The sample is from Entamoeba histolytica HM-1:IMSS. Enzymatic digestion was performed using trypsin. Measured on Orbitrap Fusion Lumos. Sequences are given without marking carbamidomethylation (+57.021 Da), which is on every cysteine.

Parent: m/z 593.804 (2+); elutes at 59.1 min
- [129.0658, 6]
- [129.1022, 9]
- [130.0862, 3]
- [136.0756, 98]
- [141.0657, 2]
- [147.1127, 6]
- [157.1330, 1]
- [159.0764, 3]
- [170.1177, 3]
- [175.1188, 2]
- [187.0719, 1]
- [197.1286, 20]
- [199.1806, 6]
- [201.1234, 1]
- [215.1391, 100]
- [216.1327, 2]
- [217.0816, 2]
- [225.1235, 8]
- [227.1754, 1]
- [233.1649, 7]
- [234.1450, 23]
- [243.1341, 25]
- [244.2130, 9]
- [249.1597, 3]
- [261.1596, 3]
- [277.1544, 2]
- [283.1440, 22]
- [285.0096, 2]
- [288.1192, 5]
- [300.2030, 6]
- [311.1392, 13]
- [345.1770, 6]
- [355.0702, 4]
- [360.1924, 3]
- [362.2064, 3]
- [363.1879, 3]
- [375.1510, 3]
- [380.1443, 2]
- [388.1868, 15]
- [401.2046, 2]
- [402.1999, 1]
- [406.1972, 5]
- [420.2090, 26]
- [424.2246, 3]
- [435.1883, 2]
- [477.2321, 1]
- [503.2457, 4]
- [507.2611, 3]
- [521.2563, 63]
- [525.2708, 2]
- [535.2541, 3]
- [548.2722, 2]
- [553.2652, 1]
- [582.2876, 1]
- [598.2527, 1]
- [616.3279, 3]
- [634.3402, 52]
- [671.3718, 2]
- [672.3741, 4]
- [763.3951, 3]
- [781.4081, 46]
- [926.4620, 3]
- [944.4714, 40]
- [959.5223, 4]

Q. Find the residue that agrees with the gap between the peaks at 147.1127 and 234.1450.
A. It works out to 87.0323, which fits serine (S) (residue mass 87.0320).

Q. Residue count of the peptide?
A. Residue count: 10.

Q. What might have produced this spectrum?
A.
* EIYFITGESK (99%)

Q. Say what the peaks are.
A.
215.1391: a2
136.0756: imm. Y
521.2563: y5
634.3402: y6
781.4081: y7
944.4714: y8
420.2090: y4
243.1341: b2
234.1450: y2
283.1440: int(YF-CO)
388.1868: b3-H2O
311.1392: int(YF)
129.1022: y1-H2O
225.1235: b2-H2O
233.1649: int(FI-CO)
345.1770: y3-H2O
147.1127: y1
406.1972: b3
288.1192: int(TGE)
503.2457: y5-H2O
363.1879: y3
616.3279: y6-H2O
261.1596: int(FI)
249.1597: int(IY-CO)
159.0764: int(TG)
130.0862: y1-NH3
375.1510: int(TGES)
763.3951: y7-H2O
424.2246: int(IYF)
535.2541: b4-H2O
926.4620: y8-H2O
362.2064: int(FIT)
525.2708: a4
217.0816: int(ES)
216.1327: y2-H2O
277.1544: int(IY)
401.2046: int(ITGE)
141.0657: int(TG-H2O)
553.2652: b4
402.1999: y4-H2O
187.0719: int(GE)

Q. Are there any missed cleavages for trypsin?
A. Missed cleavages: none.

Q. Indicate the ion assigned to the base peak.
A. m/z 215.1391 is labelled a2, which refers to the first 2 residues (EI), charge 1+, minus CO.

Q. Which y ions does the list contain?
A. y1, y2, y3, y4, y5, y6, y7 and y8.